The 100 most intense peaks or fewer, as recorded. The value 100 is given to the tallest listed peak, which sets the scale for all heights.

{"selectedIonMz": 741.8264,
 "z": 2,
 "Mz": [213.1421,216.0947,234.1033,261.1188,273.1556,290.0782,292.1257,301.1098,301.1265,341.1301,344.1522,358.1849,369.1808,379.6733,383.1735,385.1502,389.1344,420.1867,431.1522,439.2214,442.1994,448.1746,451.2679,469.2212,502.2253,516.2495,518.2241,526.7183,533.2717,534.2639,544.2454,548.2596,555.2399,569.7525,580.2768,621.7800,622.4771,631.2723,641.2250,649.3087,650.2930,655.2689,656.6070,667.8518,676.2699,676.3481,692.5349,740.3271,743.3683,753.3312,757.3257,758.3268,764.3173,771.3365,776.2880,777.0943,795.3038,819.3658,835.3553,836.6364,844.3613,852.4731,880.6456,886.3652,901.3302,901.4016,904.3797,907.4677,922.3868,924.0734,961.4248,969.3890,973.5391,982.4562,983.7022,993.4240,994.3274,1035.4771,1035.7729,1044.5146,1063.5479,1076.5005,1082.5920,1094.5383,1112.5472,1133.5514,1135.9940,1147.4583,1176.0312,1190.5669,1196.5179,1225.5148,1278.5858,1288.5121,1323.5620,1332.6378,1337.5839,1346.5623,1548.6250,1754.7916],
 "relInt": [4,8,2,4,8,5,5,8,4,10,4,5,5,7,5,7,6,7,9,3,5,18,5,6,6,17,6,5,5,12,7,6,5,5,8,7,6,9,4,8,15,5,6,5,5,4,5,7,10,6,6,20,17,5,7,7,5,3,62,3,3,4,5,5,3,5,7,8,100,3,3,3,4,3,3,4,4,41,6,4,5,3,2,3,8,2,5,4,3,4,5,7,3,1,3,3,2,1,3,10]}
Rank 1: FGNELSADDYSHK (confidence 90%)
Modified residues: none; Elemental formula: C64H91N17O24; Matched intensity: 36%; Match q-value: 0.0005; Taxon: Mus musculus; Neutral mass: 1481.638 Da; Order not shown by the fragments: F1-E4, Y10-K13
What each peak is:
- 301.1265: b3-18
- 431.1522: b4-17
- 516.2495: y4-18
- 534.2639: y4
- 631.2723: b6-17
- 764.3173: y6
- 835.3553: y7
- 904.3797: y8-18
- 922.3868: y8
- 1035.4771: y9

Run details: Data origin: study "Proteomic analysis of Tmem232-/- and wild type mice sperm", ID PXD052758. Origin (species): Mus musculus. The sample: material: sperm from caudal epididymis; time: 8 weeks old; multiplexed genotypes: Tmem232 knockout and wild type. Proteins were subjected to digestion with trypsin. Measured on timsTOF Pro. The peak lists were processed by MaxQuant, which moves fragments of known charge to their 1+ m/z.